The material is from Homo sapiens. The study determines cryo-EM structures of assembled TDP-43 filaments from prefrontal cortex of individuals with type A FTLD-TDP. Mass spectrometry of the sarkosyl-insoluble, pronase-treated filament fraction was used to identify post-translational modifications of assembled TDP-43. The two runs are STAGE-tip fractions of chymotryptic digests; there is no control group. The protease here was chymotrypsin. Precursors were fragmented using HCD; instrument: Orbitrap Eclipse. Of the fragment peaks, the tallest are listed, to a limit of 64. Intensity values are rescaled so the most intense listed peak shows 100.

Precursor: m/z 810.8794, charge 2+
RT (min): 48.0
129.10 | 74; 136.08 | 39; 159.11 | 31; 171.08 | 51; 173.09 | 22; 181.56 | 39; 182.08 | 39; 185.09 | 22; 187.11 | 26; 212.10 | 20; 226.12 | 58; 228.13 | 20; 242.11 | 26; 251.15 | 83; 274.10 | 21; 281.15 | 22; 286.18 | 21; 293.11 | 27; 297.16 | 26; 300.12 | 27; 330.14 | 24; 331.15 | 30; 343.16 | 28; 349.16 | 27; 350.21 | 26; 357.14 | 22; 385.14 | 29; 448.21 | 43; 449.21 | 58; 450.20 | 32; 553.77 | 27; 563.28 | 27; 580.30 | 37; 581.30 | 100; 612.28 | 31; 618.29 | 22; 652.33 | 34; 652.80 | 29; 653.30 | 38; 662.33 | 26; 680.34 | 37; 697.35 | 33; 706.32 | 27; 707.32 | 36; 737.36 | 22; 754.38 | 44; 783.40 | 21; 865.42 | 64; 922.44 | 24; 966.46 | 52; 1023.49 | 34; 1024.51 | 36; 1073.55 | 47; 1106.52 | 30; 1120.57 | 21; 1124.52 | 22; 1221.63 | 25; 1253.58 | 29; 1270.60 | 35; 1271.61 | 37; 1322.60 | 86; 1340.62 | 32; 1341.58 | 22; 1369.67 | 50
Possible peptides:
1. GGLDVTHGQTGTESVY (0.99)
Elemental formula: C68H105N19O27
Monoisotopic mass: 1619.7427 Da
Precursor mass error: +0.9 ppm
Explained intensity: 28%
Backbone bonds with an ion: 11 of 15
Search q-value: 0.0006
Protein: Rap1 GTPase-activating protein 1 (RAP1GAP, P47736)
Residues: 241-256
Species: Homo sapiens
Observed mass: 1619.744 Da
Cleavage: one end was not made by the enzyme
Residues whose order the peaks leave open: G1-L3, V5-H7
What each peak is: 136.08 = immonium Y | 182.08 = y1 | 228.13 = b3 | 281.15 = y2 | 343.16 = b4 | 553.77 = b12-H2O²⁺ | 618.29 = b13-H2O²⁺ | 662.33 = b7-H2O | 680.34 = b7 | 737.36 = b8 | 865.42 = b9 | 966.46 = b10 | 1023.49 = b11 | 1106.52 = b12-H2O | 1124.52 = b12 | 1253.58 = b13 | 1322.60 = b14-H2O | 1340.62 = b14